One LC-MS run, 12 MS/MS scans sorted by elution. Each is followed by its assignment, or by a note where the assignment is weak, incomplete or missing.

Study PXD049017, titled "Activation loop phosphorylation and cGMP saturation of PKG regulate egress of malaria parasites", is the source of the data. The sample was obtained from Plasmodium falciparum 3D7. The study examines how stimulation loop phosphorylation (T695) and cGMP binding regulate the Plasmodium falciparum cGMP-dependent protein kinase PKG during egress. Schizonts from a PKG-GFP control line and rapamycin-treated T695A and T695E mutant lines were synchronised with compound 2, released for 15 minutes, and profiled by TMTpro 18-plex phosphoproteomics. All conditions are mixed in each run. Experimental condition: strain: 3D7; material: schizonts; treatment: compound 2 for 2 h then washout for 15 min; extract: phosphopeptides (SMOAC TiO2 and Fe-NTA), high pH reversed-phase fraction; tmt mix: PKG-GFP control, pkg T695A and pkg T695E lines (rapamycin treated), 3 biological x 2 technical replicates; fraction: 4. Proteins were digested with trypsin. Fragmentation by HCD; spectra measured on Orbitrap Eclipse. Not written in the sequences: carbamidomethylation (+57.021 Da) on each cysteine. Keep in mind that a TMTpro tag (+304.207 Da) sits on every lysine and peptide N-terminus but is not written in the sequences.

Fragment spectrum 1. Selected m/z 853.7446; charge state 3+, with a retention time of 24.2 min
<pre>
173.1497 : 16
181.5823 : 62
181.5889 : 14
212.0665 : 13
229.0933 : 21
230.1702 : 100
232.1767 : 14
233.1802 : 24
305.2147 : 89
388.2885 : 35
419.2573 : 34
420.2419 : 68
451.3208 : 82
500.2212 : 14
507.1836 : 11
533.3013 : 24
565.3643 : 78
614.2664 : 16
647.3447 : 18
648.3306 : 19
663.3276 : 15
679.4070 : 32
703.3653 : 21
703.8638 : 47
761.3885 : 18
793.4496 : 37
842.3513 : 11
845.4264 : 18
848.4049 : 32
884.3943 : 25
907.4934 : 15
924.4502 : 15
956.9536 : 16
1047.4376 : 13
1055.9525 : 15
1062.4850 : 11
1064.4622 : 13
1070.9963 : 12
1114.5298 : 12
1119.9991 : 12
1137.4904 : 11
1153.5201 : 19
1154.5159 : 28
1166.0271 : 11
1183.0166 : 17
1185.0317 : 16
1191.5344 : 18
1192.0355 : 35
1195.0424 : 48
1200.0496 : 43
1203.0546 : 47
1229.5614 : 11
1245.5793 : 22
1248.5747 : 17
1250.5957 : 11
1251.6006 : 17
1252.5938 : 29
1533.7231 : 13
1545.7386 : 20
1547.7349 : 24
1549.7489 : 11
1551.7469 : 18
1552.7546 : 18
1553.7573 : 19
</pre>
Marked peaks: y1 = 451.32; y2 = 565.36; y3 = 679.41; y4 = 793.45; y5 = 907.49; y9++ = 703.37; y13++ = 956.95; y15++ = 1071.00; b1 = 419.26; b2 = 533.30; b3 = 647.34; b4 = 761.39; b5 = 924.45; b7 = 1154.52; y15-NH3++ = 1062.49; DNRN internal = 500.22; NNYN(+0.98) internal = 507.18; tag ion = 305.21
Sequences that fit:
  NNNNYN(+0.98)DNRNNNNNNK: unlikely, 25%
  NNNNYNDNRN(+0.98)NNNNNK: unlikely, 25%
  NNNNYNDNRNN(+0.98)NNNNK: unlikely, 20%
  NNNNYNDN(+0.98)RNNNNNNK: unlikely, 20%
These differ only in where the modification sits.
Measured neutral mass: 2558.212 Da

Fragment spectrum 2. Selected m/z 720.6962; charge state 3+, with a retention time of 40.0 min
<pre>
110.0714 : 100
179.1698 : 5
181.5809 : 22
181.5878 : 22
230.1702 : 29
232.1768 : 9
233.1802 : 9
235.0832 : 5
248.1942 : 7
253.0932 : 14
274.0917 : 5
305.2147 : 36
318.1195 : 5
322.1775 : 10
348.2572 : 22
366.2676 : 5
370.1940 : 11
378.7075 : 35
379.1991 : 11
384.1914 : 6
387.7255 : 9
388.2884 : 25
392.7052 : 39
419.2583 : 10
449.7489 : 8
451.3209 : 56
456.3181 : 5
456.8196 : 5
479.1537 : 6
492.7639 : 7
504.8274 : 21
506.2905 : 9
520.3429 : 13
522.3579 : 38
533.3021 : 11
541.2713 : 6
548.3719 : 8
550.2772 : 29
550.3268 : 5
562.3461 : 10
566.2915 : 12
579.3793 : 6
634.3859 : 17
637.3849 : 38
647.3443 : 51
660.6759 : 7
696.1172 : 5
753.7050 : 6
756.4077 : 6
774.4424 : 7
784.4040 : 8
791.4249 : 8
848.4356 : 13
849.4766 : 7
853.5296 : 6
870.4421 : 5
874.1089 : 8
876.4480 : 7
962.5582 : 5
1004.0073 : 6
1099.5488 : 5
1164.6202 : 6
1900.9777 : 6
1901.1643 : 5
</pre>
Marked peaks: y1 = 451.32; b1 = 419.26; b2 = 533.30; b3 = 647.34; b4 = 784.40; b4++ = 392.71; b6++ = 492.76; b7 = 1099.55; b7++ = 550.28; y2-H3PO4 = 520.34; y3-H3PO4 = 634.39; y5-H3PO4 = 849.48; y6-H3PO4 = 962.56; y8-H3PO4 = 1164.62; b4-NH3++ = 384.19; b7-H2O++ = 541.27; a4 = 756.41; immonium H = 110.07; tag ion = 305.21
Sequences that fit:
  NNNHLSDISQNS(+79.97)K isolated at M+1: probable, 95%
Measured neutral mass: 2159.067 Da (M+1 peak)
Order taken from the database: L5-S6, I8-S12

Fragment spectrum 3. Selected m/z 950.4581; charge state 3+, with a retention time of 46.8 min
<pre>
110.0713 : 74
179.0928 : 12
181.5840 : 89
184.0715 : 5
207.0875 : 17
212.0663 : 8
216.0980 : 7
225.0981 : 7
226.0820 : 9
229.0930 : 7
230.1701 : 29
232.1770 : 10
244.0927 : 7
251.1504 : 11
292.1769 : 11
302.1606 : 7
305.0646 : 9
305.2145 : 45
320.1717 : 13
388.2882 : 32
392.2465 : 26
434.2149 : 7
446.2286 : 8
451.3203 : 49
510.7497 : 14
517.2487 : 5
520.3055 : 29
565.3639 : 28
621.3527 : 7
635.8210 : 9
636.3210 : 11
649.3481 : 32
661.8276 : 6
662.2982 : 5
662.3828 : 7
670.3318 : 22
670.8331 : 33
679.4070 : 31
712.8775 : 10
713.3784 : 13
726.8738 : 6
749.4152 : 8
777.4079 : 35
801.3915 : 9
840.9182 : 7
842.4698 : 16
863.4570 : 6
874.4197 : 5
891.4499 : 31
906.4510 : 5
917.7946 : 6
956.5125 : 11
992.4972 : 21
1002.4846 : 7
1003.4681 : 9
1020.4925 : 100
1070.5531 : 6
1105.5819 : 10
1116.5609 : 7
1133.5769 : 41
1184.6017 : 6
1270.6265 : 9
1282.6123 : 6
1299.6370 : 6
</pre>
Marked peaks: y1 = 451.32; y2 = 565.36; y3 = 679.41; y4 = 842.47; y5 = 956.51; y6 = 1070.55; y7 = 1184.60; b1 = 392.25; b2 = 520.31; b3 = 649.35; b4 = 777.41; b5 = 891.45; b6 = 1020.49; b7 = 1133.58; b8 = 1270.63; b8++ = 635.82; y3-NH3 = 662.38; b5-NH3 = 874.42; b6-H2O = 1002.48; b6-NH3 = 1003.47; b9-H3PO4++ = 670.33; b10-H3PO4++ = 726.87; b12-H3PO4++ = 840.92; a3 = 621.35; a4 = 749.42; a5 = 863.46; a6 = 992.50; a7 = 1105.58; NE-CO internal = 216.10; NE-H2O internal = 226.08; NN internal = 229.09; NE internal = 244.09; IH internal = 251.15; HS(+79.97) internal = 305.06; immonium H = 110.07; tag ion = 305.21; b8++ isotope = 636.32; b9-H3PO4++ isotope = 670.83
Sequences that fit:
  SQEQNEIHS(+79.97)INNNNYNNK isolated at M+1: confident, 98%
Measured neutral mass: 2848.352 Da (M+1 peak)
Order taken from the database: S9-N11

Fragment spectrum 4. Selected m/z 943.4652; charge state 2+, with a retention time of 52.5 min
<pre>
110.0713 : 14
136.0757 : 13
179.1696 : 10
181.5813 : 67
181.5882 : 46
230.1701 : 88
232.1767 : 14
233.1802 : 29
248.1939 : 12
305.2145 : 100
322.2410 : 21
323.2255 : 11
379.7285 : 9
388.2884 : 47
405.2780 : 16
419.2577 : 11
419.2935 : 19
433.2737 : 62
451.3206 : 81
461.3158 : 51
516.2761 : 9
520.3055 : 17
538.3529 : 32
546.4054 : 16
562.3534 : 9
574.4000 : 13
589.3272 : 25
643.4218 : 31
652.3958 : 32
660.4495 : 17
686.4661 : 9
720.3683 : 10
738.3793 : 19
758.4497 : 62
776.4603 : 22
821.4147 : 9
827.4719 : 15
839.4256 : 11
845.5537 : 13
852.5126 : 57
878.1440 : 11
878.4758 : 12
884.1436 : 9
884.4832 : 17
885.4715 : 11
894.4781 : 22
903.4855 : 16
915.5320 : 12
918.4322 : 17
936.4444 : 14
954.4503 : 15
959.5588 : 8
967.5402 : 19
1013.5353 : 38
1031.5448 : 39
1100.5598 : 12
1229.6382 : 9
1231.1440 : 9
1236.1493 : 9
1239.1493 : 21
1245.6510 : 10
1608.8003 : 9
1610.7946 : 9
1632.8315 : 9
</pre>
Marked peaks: y1 = 451.32; y2 = 538.35; y3 = 652.40; y5 = 852.51; y6 = 967.54; b1 = 433.27; b2 = 520.31; b4 = 738.38; b3-H2O = 589.33; b4-H2O = 720.37; b5-H3PO4 = 821.41; b6-H3PO4 = 936.44; a1 = 405.28; precursor-H3PO4++ = 894.48; tag ion = 305.21
Sequences that fit:
  QSSMT(+79.97)N(+0.98)SINSK: probable, 90%
Measured neutral mass: 1884.916 Da
Order taken from the database: S3-M4, S7-I8

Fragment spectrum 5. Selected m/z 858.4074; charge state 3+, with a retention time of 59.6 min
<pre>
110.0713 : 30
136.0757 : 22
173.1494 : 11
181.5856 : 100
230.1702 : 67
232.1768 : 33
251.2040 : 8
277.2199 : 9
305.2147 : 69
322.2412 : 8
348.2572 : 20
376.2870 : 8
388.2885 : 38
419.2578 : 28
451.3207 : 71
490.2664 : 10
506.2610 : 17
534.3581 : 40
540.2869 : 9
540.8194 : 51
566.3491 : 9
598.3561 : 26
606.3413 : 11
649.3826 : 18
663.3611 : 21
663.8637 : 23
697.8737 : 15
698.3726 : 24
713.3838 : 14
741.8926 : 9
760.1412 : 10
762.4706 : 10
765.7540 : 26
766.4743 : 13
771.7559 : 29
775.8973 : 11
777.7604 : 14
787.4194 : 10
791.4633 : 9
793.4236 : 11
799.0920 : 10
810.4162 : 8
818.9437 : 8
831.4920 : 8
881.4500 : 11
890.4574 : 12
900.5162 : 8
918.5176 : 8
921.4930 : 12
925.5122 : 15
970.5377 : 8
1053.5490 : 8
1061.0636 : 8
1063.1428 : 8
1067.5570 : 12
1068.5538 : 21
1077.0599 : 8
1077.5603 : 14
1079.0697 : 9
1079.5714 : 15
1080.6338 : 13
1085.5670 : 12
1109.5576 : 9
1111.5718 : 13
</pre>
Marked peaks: y1 = 451.32; y2 = 598.36; y3 = 713.38; b1 = 419.26; b4 = 1080.63; b4++ = 540.82; b5++ = 606.34; b6++ = 663.36; y2-CH4SO = 534.36; y3-CH4SO = 649.38; y4-CH4SO = 762.47; b7-H3PO4++ = 697.87; KNDM internal = 793.42; tag ion = 305.21; b6++ isotope = 663.86; b7-H3PO4++ isotope = 698.37
Sequences that fit:
  NKNDMNS(+79.97)SS(+79.97)LDM(+15.99)K isolated at M+1: possible, 45%
  NKNDMNS(+79.97)S(+79.97)SLDM(+15.99)K isolated at M+1: possible, 45%
  NKNDMNSS(+79.97)S(+79.97)LDM(+15.99)K isolated at M+1: unlikely, 5%
These differ only in where the modification sits.
Measured neutral mass: 2572.200 Da (M+1 peak)

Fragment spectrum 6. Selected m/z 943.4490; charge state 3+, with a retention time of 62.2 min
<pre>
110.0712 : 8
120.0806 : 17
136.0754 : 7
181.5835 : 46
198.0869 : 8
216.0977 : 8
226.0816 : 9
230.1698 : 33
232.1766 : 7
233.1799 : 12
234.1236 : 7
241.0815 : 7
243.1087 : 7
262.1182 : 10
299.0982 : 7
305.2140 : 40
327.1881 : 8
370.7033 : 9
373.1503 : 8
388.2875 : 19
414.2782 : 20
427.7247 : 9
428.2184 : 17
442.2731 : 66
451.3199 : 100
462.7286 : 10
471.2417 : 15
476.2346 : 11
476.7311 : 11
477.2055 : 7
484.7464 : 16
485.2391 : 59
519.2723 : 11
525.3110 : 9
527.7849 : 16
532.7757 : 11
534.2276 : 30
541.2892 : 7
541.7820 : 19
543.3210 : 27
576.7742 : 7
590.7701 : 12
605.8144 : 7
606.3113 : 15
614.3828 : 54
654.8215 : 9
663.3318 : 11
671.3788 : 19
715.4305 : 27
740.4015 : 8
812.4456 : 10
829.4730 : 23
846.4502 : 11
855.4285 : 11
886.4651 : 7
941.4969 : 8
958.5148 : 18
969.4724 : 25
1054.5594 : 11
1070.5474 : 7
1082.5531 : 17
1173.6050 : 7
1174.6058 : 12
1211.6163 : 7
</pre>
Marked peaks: y1 = 451.32; y2 = 614.38; y3 = 715.43; y4 = 829.47; y5 = 958.51; y7 = 1173.61; b1 = 442.27; b2 = 543.32; b3 = 671.38; y4-NH3 = 812.45; y5-NH3 = 941.50; b2-H2O = 525.31; b3-H2O++ = 327.19; b4-H3PO4 = 740.40; b4-H3PO4++ = 370.70; b5-H3PO4++ = 427.72; b6-H3PO4++ = 484.75; b7-H3PO4++ = 541.29; a1 = 414.28; SQ-H2O internal = 198.09; SQ internal = 216.10; NF-CO internal = 234.12; QN internal = 243.11; NF internal = 262.12; QNFS internal = 477.21; immonium H = 110.07; immonium F = 120.08; immonium Y = 136.08; tag ion = 305.21
Sequences that fit:
  HTQS(+79.97)NNIQNFSSQENTYK: confident, 98%
Measured neutral mass: 2827.325 Da
Order taken from the database: S4-S11, S12-Q13

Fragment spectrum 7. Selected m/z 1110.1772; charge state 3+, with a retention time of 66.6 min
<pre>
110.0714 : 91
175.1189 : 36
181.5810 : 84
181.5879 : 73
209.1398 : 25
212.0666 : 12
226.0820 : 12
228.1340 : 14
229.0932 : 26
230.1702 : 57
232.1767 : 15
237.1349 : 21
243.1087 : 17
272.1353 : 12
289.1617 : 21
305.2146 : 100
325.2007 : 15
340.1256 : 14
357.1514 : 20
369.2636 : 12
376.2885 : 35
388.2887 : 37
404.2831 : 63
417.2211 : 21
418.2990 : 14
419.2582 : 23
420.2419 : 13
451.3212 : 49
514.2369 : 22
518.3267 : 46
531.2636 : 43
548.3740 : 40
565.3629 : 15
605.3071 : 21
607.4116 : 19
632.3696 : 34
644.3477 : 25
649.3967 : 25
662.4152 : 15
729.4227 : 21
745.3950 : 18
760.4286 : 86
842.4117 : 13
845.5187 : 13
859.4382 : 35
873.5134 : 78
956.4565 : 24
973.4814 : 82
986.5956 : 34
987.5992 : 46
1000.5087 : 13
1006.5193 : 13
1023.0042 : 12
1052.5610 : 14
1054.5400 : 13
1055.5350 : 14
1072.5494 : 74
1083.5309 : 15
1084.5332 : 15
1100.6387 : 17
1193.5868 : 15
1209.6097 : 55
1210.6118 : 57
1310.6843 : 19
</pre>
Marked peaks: y1 = 175.12; y2 = 289.16; y3 = 417.22; y4 = 531.26; y5 = 644.35; y6 = 745.40; y7 = 859.44; y8 = 973.48; y9 = 1072.55; y10 = 1209.61; y10++ = 605.31; b1 = 404.28; b2 = 518.33; b3 = 632.37; b4 = 760.43; b5 = 873.51; b6 = 986.60; b7 = 1100.64; y2-NH3 = 272.14; y4-NH3 = 514.24; y7-NH3 = 842.41; y8-NH3 = 956.46; y9-H2O = 1054.54; a1 = 376.29; a5 = 845.52; VH-CO internal = 209.14; IN internal = 228.13; NN internal = 229.09; VH internal = 237.13; NQ internal = 243.11; NNQ internal = 357.15; immonium H = 110.07; tag ion = 305.21; b6 isotope = 987.60; y9-H2O isotope = 1055.54; y10 isotope = 1210.61
Sequences that fit:
  VNNQIINNES(+79.97)NNS(+79.97)NVHVNNTLNQNR isolated at M+1: likely, 80%
  VNNQIINNES(+79.97)NNS(+79.97)N(+0.98)VHVNNTLNQNR: unlikely, 5%
The extra dalton could be deamidation or an isotope peak.
Measured neutral mass: 3327.510 Da (M+1 peak)

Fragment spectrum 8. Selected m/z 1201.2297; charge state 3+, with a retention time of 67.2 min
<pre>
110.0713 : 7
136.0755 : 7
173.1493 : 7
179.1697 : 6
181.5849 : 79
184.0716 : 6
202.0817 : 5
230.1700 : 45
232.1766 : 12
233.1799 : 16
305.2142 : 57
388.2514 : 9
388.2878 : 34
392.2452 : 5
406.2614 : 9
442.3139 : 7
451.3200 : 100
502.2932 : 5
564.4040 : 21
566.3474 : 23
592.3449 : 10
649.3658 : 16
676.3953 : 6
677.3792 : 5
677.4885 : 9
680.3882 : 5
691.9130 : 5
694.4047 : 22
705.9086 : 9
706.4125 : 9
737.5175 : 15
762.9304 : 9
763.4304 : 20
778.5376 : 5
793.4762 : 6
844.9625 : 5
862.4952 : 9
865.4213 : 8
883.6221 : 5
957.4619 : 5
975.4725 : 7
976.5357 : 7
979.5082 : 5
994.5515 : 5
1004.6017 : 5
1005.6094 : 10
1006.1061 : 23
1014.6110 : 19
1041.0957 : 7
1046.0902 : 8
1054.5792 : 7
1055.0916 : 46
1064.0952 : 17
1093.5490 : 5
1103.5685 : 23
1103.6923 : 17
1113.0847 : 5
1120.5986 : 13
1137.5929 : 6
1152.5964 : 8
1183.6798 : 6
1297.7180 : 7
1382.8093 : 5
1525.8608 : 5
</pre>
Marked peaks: y1 = 451.32; y2 = 883.62; y2++ = 442.31; b1 = 406.26; b5 = 865.42; immonium Y = 136.08; tag ion = 305.21
Sequences that fit:
  TSEENINYNS(+79.97)NNS(+79.97)NENSVQDKK isolated at M+1: unlikely, 10%
  TSEENINY(+79.97)NS(+79.97)NNSNENSVQDKK isolated at M+1: unlikely, 10%
  TSEENINY(+79.97)NSNNSNENS(+79.97)VQDKK isolated at M+1: unlikely, 10%
  TSEENINY(+79.97)NSNNS(+79.97)NENSVQDKK isolated at M+1: unlikely, 10%
These differ only in where the modification sits.
Measured neutral mass: 3600.667 Da (M+1 peak)

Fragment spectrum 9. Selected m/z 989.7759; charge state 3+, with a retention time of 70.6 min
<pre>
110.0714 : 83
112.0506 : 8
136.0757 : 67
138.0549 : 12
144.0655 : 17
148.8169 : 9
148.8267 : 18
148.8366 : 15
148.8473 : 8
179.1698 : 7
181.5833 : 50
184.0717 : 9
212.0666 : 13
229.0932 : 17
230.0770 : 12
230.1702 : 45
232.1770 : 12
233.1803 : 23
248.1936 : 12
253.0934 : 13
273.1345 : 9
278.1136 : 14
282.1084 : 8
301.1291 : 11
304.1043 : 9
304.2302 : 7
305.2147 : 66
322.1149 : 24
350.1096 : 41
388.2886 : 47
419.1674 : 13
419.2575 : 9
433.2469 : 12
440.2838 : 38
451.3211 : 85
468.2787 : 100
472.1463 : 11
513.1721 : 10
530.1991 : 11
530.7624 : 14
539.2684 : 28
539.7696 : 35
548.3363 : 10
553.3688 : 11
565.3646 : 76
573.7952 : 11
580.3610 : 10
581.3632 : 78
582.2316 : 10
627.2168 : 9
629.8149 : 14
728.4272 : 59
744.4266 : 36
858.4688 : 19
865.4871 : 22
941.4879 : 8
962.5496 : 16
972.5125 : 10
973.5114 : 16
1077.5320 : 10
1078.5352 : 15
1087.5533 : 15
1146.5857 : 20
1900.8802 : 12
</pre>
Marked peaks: y1 = 451.32; y2 = 565.36; y3 = 728.43; y4 = 865.49; y4++ = 433.25; b1 = 468.28; b2 = 581.36; b3 = 744.43; b4 = 858.47; b5 = 972.51; y2-NH3 = 548.34; y7-H3PO4 = 1146.59; y7-H3PO4++ = 573.80; a1 = 440.28; a2 = 553.37; NN internal = 229.09; ND internal = 230.08; DH internal = 253.09; HY-CO internal = 273.13; YN internal = 278.11; HY internal = 301.13; DHYN internal = 530.20; immonium H = 110.07; immonium Y = 136.08; tag ion = 305.21; b5 isotope = 973.51
Sequences that fit:
  YIYNNNYNNDEPS(+79.97)DHYNK isolated at M+2: possible, 40%
  YIYNNN(+0.98)Y(+79.97)NNDEPSDHYNK isolated at M+1: unlikely, 25%
  YIYNN(+0.98)NY(+79.97)NNDEPSDHYNK isolated at M+1: unlikely, 15%
Measured neutral mass: 2966.306 Da (M+2 peak)

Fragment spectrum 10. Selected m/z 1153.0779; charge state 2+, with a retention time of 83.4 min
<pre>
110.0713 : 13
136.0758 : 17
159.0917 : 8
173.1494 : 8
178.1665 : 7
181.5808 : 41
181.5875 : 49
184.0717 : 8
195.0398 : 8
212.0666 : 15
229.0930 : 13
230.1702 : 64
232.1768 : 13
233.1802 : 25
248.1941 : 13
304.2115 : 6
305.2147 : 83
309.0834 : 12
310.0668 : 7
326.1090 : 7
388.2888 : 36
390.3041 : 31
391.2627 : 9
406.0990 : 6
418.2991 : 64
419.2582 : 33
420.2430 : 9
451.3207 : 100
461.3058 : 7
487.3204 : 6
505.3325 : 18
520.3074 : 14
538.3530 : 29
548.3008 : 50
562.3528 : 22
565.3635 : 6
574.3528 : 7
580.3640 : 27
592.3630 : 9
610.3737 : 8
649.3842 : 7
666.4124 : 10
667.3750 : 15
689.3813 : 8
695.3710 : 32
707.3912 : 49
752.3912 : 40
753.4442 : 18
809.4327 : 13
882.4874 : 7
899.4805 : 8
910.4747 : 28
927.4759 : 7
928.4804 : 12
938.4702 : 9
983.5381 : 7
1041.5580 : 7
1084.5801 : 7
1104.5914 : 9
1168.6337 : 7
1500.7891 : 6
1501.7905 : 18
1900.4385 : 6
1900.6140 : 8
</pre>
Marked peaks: y1 = 451.32; y2 = 538.35; y3 = 666.41; y4 = 753.44; y5 = 882.49; y6 = 983.54; y7 = 1084.58; b1 = 418.30; b2 = 505.33; b3 = 592.36; b4 = 707.39; y3-NH3 = 649.38; b2-H2O = 487.32; b3-H2O = 574.35; b4-H2O = 689.38; a1 = 390.30; immonium Y = 136.08; tag ion = 305.21
Sequences that fit:
  ISSN(+0.98)GY(+79.97)LTTTESQSK: probable, 90%
Measured neutral mass: 2304.141 Da
Order taken from the database: G5-T8

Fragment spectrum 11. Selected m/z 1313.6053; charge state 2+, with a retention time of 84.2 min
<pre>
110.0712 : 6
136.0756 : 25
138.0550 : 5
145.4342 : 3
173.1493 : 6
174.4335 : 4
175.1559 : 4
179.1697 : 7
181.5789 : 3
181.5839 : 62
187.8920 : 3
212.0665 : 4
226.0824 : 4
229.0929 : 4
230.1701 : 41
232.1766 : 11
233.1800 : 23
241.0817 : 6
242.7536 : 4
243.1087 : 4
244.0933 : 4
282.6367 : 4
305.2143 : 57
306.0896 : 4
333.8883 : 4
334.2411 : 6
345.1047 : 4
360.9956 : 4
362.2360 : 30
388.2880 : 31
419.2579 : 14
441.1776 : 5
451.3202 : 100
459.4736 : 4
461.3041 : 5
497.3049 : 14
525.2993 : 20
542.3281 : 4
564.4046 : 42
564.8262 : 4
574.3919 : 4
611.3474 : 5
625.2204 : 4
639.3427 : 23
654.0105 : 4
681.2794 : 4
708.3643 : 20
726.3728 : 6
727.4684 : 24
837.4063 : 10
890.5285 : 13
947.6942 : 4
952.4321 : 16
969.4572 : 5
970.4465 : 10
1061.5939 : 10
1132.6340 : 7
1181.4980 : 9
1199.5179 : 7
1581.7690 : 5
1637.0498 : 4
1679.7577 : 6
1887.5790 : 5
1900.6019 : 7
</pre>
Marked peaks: y1 = 451.32; y2 = 564.40; y3 = 727.47; y4 = 890.53; y6 = 1061.59; y7 = 1132.63; b1 = 362.24; b2 = 525.30; b3 = 639.34; b4 = 726.37; b6 = 970.45; b8 = 1199.52; b4-H2O = 708.36; b5-H2O = 837.41; b6-H2O = 952.43; b8-H2O = 1181.50; a1 = 334.24; a2 = 497.30; a3 = 611.35; AGN internal = 243.11; DND internal = 345.10; NYY internal = 441.18; immonium Y = 136.08; tag ion = 305.21
Sequences that fit:
  GYNSEDNDNT(+79.97)AGNYYLK: likely, 70%
  GYNS(+79.97)EDNDNTAGNYYLK: unlikely, 30%
These differ only in where the modification sits.
Measured neutral mass: 2625.196 Da

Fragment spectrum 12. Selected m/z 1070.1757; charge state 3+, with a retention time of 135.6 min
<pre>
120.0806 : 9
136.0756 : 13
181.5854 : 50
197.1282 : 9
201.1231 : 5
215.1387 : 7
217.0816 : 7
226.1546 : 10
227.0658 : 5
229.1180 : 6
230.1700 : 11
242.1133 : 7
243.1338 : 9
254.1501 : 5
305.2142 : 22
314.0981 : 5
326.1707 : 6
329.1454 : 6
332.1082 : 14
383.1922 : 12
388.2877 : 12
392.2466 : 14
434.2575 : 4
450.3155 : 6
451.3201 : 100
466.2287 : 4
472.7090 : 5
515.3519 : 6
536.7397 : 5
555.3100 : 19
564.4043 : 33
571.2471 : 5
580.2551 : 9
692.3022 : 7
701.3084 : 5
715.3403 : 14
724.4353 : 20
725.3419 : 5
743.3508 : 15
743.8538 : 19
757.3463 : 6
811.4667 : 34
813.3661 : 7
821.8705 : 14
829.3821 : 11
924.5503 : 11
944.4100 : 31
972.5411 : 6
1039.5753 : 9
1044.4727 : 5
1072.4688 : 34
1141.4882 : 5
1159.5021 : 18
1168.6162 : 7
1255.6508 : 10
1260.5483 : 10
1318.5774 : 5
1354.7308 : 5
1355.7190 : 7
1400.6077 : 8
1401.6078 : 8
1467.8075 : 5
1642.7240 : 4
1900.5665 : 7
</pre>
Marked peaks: y1 = 451.32; y2 = 564.40; y3 = 724.44; y4 = 811.47; y5 = 924.55; y6 = 1039.58; y7 = 1168.62; y8 = 1255.65; y9 = 1354.73; y10 = 1467.81; b1 = 392.25; b2 = 555.31; b3 = 715.34; b4 = 829.38; b5 = 944.41; b6 = 1072.47; b7 = 1159.50; b8 = 1260.55; b7-H2O = 1141.49; b10-H3PO4 = 1400.61; b12-H3PO4 = 1642.72; a6 = 1044.47; LS internal = 201.12; LE-CO internal = 215.14; SE internal = 217.08; DL internal = 229.12; LE internal = 243.13; SED-H2O internal = 314.10; SED internal = 332.11; immonium Y = 136.08; tag ion = 305.21; b10-H3PO4 isotope = 1401.61
Sequences that fit:
  SYCNDQSTGT(+79.97)LEIVSEDLSCLK isolated at M+1: probable, 95%
Measured neutral mass: 3207.505 Da (M+1 peak)
Order taken from the database: G9-E12